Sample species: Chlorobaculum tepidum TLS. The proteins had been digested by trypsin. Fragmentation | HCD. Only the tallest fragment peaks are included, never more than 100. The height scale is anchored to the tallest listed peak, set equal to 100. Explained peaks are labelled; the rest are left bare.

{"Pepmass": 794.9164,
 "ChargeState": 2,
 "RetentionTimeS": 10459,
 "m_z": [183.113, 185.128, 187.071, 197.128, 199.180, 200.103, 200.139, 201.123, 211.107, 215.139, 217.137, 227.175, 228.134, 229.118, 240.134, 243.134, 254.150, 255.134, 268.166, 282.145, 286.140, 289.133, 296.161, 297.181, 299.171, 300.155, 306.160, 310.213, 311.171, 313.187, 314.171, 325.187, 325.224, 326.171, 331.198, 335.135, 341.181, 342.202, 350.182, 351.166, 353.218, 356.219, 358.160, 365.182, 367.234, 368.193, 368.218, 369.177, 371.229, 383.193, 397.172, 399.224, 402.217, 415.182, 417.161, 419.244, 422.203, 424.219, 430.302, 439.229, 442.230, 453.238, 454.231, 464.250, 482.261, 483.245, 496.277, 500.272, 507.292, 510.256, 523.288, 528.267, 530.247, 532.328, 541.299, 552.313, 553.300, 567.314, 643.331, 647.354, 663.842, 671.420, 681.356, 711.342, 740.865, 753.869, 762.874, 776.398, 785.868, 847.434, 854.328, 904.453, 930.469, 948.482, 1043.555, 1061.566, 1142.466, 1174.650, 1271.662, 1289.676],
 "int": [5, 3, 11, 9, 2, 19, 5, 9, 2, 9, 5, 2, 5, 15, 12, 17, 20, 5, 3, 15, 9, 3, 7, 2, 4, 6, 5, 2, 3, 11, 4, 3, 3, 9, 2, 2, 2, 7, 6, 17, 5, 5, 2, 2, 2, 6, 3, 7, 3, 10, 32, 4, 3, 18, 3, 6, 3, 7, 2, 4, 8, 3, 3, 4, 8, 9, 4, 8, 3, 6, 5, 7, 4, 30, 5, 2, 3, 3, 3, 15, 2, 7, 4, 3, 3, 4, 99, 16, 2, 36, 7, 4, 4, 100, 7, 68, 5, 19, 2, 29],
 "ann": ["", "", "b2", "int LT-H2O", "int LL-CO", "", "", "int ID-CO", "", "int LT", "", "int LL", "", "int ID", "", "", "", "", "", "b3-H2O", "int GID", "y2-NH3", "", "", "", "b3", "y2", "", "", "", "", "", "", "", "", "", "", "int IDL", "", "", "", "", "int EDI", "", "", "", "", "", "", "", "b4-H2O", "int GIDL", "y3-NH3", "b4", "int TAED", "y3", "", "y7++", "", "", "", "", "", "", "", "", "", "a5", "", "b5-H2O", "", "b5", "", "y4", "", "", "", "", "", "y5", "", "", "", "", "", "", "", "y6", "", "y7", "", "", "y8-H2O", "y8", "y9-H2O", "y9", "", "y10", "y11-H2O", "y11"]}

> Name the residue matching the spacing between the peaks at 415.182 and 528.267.
The observed gap, 113.085, agrees with the residue mass of leucine or isoleucine (L/I), 113.084.

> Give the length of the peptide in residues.
14 residues long.

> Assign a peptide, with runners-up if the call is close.
EGIDLLTAEDILMR (0.99)